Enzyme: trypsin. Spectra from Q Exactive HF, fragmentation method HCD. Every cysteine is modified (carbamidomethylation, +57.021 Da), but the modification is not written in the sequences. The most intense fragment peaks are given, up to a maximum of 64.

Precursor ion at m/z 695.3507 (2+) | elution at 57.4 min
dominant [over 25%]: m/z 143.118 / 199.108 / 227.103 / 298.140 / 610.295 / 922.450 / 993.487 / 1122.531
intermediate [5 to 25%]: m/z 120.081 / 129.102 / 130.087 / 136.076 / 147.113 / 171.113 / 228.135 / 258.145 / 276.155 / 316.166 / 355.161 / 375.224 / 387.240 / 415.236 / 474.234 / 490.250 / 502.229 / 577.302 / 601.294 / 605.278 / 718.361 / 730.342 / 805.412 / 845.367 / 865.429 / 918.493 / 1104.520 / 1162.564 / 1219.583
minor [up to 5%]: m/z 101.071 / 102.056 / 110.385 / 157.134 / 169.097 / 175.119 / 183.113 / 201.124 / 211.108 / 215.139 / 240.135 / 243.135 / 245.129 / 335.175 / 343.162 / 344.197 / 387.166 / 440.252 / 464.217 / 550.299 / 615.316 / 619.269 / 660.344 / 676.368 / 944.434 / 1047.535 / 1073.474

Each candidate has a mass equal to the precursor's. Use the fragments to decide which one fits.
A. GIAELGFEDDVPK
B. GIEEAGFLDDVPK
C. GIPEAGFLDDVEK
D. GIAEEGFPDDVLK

Option C.

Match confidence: very high, 99%
Assigned peaks:
- y1, 147.113
- y2, 276.155
- y3, 375.224
- y4, 490.250
- y5, 605.278
- y6, 718.361
- y7, 865.429
- y8, 922.450
- y9, 993.487
- y10, 1122.531
- y11, 1219.583
- y11++, 610.295
- b2, 171.113
- y1-H2O, 129.102
- y1-NH3, 130.087
- y2-H2O, 258.145
- y10-H2O, 1104.520
- y11-H2O++, 601.294
- a2, 143.118
- PE-CO internal, 199.108
- PE internal, 227.103
- PEA internal, 298.140
- PEAG internal, 355.161
- PEAGF internal, 502.229
- PEAGFL internal, 615.316
- imm(E), 102.056
- imm(F), 120.081